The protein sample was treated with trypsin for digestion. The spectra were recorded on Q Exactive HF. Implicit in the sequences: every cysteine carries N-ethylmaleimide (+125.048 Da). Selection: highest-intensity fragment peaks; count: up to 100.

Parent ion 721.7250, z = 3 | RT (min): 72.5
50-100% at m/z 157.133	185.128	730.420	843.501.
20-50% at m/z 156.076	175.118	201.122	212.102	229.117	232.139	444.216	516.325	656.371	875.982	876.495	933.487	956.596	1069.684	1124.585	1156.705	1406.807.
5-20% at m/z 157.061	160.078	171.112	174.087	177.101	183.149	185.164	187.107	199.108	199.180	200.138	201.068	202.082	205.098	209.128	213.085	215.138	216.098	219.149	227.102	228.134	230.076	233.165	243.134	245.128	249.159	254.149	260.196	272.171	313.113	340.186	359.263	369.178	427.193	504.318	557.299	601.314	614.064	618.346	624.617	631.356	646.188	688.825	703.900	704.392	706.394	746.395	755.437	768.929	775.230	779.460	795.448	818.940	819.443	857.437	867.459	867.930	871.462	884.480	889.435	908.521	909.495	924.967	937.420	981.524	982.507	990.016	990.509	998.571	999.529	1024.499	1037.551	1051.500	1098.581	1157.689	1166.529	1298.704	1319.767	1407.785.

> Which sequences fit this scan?
AIIDNTESYSLLIVDKVNR
Certainty: 99%

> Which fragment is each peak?
a2	157.133
y1	175.118
b2	185.128
y4	516.325
y5	631.356
y12++	703.900
y6	730.420
y14++	818.940
y14++ M+1	819.443
y7	843.501
y15-NH3++	867.459
y15++	875.982
y16-NH3++	924.967
y16++	933.487
y8	956.596
y17-NH3++	981.524
y17++	990.016
y17++ M+1	990.509
y18-H2O++	1037.551
y9	1069.684
y10	1156.705
y11	1319.767
y12	1406.807

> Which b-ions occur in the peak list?
b2.

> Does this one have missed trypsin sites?
1 altogether: after K16.

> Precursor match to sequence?
Using the theoretical m/z of 721.7267, one obtains an error of -2.4 ppm.

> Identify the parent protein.
Titin (Ttn, A0A8I5ZUN3), residues 29816 to 29834.